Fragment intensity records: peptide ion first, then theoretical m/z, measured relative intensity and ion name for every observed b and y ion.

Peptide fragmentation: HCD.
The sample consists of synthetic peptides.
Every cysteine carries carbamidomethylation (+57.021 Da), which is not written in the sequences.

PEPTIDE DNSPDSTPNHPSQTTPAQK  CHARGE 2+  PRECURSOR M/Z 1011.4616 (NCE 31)
147.113 (rel. 70) <y1>
230.077 (rel. 180) <b2>
275.171 (rel. 130) <y2>
317.109 (rel. 100) <b3>
346.208 (rel. 80) <y3>
443.261 (rel. 999) <y4>
544.309 (rel. 130) <y5>
645.357 (rel. 80) <y6>
653.331 (rel. 100) <y12²⁺>
703.855 (rel. 40) <y13²⁺>
717.269 (rel. 60) <b7>
747.371 (rel. 160) <y14²⁺>
853.411 (rel. 250) <y16²⁺>
860.447 (rel. 70) <y8>
896.927 (rel. 100) <y17²⁺>
953.948 (rel. 70) <y18²⁺>
957.500 (rel. 559) <y9>
1065.423 (rel. 220) <b10>
1094.559 (rel. 80) <y10>
1249.508 (rel. 40) <b12>
1305.655 (rel. 470) <y12>
1377.567 (rel. 30) <b13>
1478.614 (rel. 40) <b14>
1493.734 (rel. 40) <y14>
1579.662 (rel. 120) <b15>
1747.752 (rel. 40) <b17>

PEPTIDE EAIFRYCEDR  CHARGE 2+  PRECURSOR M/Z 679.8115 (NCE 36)
175.119 (rel. 999) <y1>
201.087 (rel. 390) <b2>
290.146 (rel. 609) <y2>
314.171 (rel. 130) <b3>
419.188 (rel. 50) <y3>
449.695 (rel. 40) <y6²⁺>
523.230 (rel. 40) <y7²⁺>
579.219 (rel. 180) <y4>
579.772 (rel. 20) <y8²⁺>
615.290 (rel. 290) <y9²⁺>
617.341 (rel. 110) <b5>
742.282 (rel. 400) <y5>
780.404 (rel. 40) <b6>
940.435 (rel. 60) <b7>
1069.477 (rel. 210) <b8>
1184.504 (rel. 400) <b9>

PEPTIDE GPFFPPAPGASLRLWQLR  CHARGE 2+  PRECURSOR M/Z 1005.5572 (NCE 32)
155.081 (rel. 180) <b2>
175.119 (rel. 350) <y1>
288.203 (rel. 60) <y2>
302.150 (rel. 390) <b3>
449.218 (rel. 60) <b4>
546.271 (rel. 70) <b5>
602.341 (rel. 30) <y4>
648.880 (rel. 90) <y11²⁺>
714.361 (rel. 90) <b7>
715.425 (rel. 30) <y5>
732.925 (rel. 40) <y13²⁺>
781.452 (rel. 999) <y14²⁺>
854.986 (rel. 160) <y15²⁺>
928.520 (rel. 80) <y16²⁺>
1296.754 (rel. 70) <y11>
1464.843 (rel. 110) <y13>
1561.896 (rel. 220) <y14>
1835.995 (rel. 70) <b17>

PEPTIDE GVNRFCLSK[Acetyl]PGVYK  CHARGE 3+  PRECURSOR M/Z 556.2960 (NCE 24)
136.074 (rel. 40) <imm Y>
147.113 (rel. 90) <y1>
157.097 (rel. 100) <b2>
282.163 (rel. 230) <y5²⁺>
310.176 (rel. 40) <y2>
367.216 (rel. 40) <y6²⁺>
367.674 (rel. 50) <b6²⁺>
409.245 (rel. 30) <y3>
424.216 (rel. 40) <b7²⁺>
427.241 (rel. 40) <b4>
467.274 (rel. 40) <y8²⁺>
547.289 (rel. 40) <y9²⁺>
552.785 (rel. 90) <b9²⁺>
563.319 (rel. 999) <y5>
574.310 (rel. 40) <b5>
733.424 (rel. 190) <y6>
734.340 (rel. 120) <b6>
755.895 (rel. 869) <y12²⁺>
820.456 (rel. 390) <y7>
847.424 (rel. 140) <b7>
1104.562 (rel. 150) <b9>

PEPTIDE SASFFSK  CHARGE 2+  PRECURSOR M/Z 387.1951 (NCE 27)
147.113 (rel. 70) <y1>
159.076 (rel. 440) <b2>
234.145 (rel. 290) <y2>
246.108 (rel. 30) <b3>
308.160 (rel. 10) <y5²⁺>
381.213 (rel. 320) <y3>
528.282 (rel. 160) <y4>
615.314 (rel. 999) <y5>
686.351 (rel. 150) <y6>

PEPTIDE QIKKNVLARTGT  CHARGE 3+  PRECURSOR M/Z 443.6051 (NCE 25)
120.066 (rel. 71) <y1>
242.150 (rel. 36) <b2>
309.682 (rel. 143) <y6²⁺>
356.229 (rel. 71) <b6²⁺>
359.216 (rel. 36) <y7²⁺>
412.771 (rel. 36) <b7²⁺>
434.236 (rel. 71) <y4>
480.285 (rel. 36) <y9²⁺>
505.273 (rel. 999) <y5>
544.333 (rel. 214) <y10²⁺>
600.875 (rel. 71) <y11²⁺>
618.357 (rel. 571) <y6>
717.425 (rel. 71) <y7>